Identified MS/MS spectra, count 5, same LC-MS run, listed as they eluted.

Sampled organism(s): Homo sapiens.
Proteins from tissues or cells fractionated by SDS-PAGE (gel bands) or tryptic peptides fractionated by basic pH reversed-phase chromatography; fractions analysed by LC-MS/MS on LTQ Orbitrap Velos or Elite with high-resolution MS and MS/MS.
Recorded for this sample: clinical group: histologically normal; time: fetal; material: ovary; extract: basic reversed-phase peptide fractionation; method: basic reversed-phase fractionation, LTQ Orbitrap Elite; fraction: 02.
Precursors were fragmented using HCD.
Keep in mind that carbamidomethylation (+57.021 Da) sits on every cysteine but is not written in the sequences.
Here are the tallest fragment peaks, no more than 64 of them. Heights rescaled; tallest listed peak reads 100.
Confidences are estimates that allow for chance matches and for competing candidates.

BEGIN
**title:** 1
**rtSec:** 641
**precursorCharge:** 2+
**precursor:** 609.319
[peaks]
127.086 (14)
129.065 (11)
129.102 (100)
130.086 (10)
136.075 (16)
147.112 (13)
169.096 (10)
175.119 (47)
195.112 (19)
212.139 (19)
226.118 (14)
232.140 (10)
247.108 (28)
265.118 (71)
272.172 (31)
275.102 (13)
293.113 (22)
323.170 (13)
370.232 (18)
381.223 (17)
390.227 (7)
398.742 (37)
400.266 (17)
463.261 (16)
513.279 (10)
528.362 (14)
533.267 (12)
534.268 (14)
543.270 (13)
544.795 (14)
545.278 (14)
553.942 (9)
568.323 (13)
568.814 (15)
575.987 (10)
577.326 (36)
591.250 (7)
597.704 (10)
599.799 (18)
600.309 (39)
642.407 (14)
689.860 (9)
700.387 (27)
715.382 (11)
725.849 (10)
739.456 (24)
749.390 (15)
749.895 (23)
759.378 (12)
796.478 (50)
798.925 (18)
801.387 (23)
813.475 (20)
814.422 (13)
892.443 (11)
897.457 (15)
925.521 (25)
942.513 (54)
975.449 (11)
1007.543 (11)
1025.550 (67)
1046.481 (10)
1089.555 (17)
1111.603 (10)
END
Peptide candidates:
  EYEGPNKKPR (secure, 99%)
Formula: C53H84N16O17
What each peak is: 265.118: a(2), 796.478: y(7), 175.119: y(1), 600.309: parent-H2O++, 398.742: y(7)++, 272.172: y(2), 925.521: y(8), 739.456: y(6), 293.113: b(2), 370.232: y(6)++, 400.266: y(3), 463.261: y(8)++, 136.075: Imm-Y, 642.407: y(5), 544.795: y(9)++, 528.362: y(4), 275.102: b(2)-H2O, 390.227: y(7)-NH3++

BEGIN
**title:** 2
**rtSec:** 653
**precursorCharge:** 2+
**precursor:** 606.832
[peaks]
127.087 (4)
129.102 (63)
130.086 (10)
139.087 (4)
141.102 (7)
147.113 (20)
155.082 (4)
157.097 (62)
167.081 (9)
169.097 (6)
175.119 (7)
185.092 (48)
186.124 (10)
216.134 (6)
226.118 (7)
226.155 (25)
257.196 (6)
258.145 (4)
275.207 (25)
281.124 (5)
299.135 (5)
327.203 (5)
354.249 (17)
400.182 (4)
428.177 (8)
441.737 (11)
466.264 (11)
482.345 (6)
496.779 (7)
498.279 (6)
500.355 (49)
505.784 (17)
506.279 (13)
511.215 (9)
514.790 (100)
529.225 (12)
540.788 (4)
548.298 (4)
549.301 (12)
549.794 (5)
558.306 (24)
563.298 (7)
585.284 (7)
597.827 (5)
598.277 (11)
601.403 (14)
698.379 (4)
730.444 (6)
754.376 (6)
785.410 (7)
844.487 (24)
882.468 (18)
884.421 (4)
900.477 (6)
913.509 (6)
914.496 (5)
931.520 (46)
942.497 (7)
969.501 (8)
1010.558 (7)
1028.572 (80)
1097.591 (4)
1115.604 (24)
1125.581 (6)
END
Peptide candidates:
  PSPSNETPKKK (secure, 99%)
Formula: C52H89N15O18
What each peak is: 514.790: y(9)++, 1028.572: y(9), 129.102: y(1)-H2O, 157.097: a(2), 500.355: y(4), 185.092: b(2), 931.520: y(8), 275.207: y(2), 226.155: int(PK), 1115.604: y(10), 844.487: y(7), 558.306: y(10)++, 147.113: y(1), 505.784: y(9)-H2O++, 354.249: int(PKK), 601.403: y(5), 506.279: y(9)-NH3++, 529.225: int(PSNET), 549.301: y(10)-H2O++, 466.264: y(8)++, 130.086: y(1)-NH3, 167.081: b(2)-H2O, 428.177: int(PSNE), 1010.558: y(9)-H2O, 730.444: y(6), 257.196: y(2)-H2O, 913.509: y(8)-H2O, 482.345: y(4)-H2O, 914.496: y(8)-NH3, 281.124: int(PSN-H2O), 299.135: int(PSN), 327.203: int(TPK), 549.794: y(10)-NH3++, 597.827: parent-H2O++, 1097.591: y(10)-H2O

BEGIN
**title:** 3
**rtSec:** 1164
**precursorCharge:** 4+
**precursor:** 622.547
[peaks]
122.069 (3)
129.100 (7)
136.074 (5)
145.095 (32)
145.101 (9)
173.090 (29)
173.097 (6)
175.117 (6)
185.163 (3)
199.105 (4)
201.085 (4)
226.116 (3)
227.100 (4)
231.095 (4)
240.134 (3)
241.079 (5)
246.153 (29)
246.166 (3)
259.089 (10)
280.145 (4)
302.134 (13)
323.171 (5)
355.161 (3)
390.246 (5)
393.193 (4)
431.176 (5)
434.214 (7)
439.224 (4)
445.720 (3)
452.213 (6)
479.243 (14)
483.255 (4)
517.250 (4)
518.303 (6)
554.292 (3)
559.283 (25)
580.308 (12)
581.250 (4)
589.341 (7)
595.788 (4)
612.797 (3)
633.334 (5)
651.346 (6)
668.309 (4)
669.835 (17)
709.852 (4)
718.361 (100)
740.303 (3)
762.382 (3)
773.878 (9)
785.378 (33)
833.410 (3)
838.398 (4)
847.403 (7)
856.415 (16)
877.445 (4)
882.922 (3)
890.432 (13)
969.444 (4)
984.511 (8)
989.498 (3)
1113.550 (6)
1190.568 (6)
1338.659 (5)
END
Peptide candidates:
  (+43.01)-DVHARTAEEPPQEKAPEPTDAR (probable, 90%)
Formula: C103H163N33O39
What each peak is: 718.361: y(13)++, 785.378: y(7), 145.095: int(TA-CO), 246.153: y(2), 173.090: int(TA), 559.283: y(5), 669.835: y(12)++, 856.415: y(8), 479.243: y(13)+++, 302.134: int(TAE), 580.308: int(PPQEK), 773.878: y(14)-H2O++, 984.511: y(9), 847.403: y(15)++, 452.213: int(EPPQ), 651.346: int(PPQEKA), 175.117: y(1), 1113.550: y(10), 431.176: int(TAEE), 1338.659: y(12), 323.171: int(PPQ), 838.398: y(8)-H2O, 280.145: y(5)++, 199.105: int(PT), 227.100: int(EP), 393.193: y(7)++, 709.852: y(13)-NH3++, 201.085: int(AE), 483.255: int(PQEK), 355.161: int(PQE), 554.292: int(PQEKA), 612.797: y(11)-NH3++, 882.922: y(16)++

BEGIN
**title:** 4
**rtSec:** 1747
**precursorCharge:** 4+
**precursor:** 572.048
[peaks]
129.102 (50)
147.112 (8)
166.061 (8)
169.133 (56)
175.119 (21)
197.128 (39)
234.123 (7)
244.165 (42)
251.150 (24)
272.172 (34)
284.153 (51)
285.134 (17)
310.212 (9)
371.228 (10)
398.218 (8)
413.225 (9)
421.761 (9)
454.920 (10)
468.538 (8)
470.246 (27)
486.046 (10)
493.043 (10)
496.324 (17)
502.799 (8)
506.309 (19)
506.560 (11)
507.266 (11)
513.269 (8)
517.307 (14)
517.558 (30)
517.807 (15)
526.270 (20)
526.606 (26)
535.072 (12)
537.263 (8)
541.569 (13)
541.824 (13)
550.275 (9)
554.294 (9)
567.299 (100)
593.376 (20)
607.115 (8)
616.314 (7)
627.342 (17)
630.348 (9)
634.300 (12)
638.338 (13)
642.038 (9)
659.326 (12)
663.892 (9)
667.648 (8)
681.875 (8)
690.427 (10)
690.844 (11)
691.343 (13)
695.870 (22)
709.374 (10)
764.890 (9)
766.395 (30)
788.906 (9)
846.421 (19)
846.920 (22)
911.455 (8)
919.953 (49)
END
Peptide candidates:
  PVLHFYVRPSGHEGAAPGHTR (secure, 99%)
Formula: C103H153N33O27
What each peak is: 567.299: y(5), 169.133: a(2), 284.153: y(5)++, 919.953: y(17)++, 197.128: b(2), 766.395: y(8), 470.246: y(4), 526.606: b(14)+++ M+1, 251.150: int(LH), 846.920: y(16)++ M+1, 695.870: b(12)++, 175.119: y(1), 526.270: b(14)+++, 846.421: y(16)++, 627.342: b(11)++, 285.134: int(HF), 638.338: y(6), 659.326: y(18)+++, 507.266: b(13)+++, 709.374: y(7), 788.906: b(14)++, 550.275: y(5)-NH3, 764.890: y(15)++, 310.212: b(3), 413.225: y(3), 398.218: int(LHF)

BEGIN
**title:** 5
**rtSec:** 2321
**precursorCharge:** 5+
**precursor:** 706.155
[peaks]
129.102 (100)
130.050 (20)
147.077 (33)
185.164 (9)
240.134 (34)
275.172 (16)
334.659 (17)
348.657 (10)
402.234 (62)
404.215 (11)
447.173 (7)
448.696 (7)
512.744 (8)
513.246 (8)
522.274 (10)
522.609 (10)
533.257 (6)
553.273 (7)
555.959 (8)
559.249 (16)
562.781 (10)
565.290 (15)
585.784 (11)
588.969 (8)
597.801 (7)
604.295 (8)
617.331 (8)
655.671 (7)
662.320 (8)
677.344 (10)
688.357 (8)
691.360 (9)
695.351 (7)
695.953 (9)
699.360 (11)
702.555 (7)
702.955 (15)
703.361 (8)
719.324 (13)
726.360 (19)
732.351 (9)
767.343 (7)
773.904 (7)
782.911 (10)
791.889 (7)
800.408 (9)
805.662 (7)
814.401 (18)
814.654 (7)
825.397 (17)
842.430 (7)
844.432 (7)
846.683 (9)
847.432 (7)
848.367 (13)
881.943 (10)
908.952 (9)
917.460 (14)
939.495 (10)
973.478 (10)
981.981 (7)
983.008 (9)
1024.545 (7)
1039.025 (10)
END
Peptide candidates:
  GSGKNDHAEKVAEKLEALSVKEETKEDAEEKQ (secure, 99%)
Formula: C147H244N42O58
What each peak is: 147.077: y(1), 130.050: y(1)-NH3, 726.360: b(14)++, 825.397: y(14)++, 275.172: y(2), 559.249: b(6), 565.290: b(16)+++, 917.460: y(16)++, 848.367: y(7), 719.324: y(6), 404.215: y(3), 522.609: b(15)+++ M+1, 973.478: y(17)-NH3++, 348.657: b(7)++, 782.911: b(15)++, 522.274: b(15)+++, 939.495: b(18)++, 881.943: y(15)++, 677.344: y(30)^5, 983.008: b(19)++, 908.952: y(16)-NH3++, 732.351: y(12)++, 662.320: b(13)++, 513.246: b(10)++ M+1, 512.744: b(10)++, 604.295: y(5), 588.969: b(17)+++, 702.555: parent-H2O^5, 767.343: b(8), 655.671: b(19)+++, 847.432: b(16)++, 448.696: b(9)++, 773.904: b(15)-H2O++, 553.273: b(11)-H2O++, 981.981: y(17)++, 597.801: b(12)++, 533.257: y(4)